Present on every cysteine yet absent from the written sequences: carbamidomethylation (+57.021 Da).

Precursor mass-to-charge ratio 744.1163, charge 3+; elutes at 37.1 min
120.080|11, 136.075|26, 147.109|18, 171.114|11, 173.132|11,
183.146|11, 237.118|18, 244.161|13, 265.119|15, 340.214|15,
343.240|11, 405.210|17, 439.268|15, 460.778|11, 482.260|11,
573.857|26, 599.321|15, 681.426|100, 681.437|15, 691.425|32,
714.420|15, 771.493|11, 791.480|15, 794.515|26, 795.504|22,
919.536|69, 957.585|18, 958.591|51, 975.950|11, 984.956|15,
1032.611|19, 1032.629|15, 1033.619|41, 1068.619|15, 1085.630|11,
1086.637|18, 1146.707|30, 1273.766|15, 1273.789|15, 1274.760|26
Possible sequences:
#1 RPIPLNVELLQYIPLQVPK: secure
PTMs: none
Molecular formula: C106H176N26O26
Calculated mass: 2229.3249 Da
Precursor mass error: +1.0 ppm
Share of listed intensity explained: 46%
Bond coverage: 9 of 18
Assignments: [(136.075, "Imm-Y"), (244.161, "y2"), (343.240, "y3"), (681.426, "y6"), (691.425, "b6"), (794.515, "y7"), (919.536, "b8"), (957.585, "y8"), (1032.629, "b9"), (1033.619, "b18-H2O^2"), (1068.619, "y9-NH3"), (1085.630, "y9"), (1273.766, "b11")]

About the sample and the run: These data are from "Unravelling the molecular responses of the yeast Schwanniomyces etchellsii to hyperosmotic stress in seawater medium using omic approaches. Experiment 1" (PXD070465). Sample conditions: organism: Schwanniomyces etchellsii; strain: CECT 11406; material: yeast cells. Protein digestion was performed with trypsin. Instrument used: TripleTOF 6600+.